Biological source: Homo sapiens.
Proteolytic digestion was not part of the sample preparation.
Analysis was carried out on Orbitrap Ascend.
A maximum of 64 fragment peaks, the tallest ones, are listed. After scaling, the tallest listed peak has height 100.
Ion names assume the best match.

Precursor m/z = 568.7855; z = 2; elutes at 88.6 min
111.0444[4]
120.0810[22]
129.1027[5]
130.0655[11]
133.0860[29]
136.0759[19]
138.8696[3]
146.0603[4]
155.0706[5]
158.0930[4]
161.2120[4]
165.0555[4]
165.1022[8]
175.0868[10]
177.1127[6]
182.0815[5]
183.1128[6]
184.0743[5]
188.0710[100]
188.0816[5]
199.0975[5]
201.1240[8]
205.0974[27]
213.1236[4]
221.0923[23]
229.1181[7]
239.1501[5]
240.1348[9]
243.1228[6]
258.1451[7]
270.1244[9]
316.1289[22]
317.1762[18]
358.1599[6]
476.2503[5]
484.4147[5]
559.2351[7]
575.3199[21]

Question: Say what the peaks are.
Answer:
F immonium 120.08
y1 205.10
b2-H2O 240.13
b2 258.15
y2-H2O 316.13
internal-VEE 358.16
b4 476.25
b5 575.32

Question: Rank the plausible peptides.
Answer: KEAFVVEEW
How sure: high

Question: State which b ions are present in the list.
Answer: b2, b4 and b5.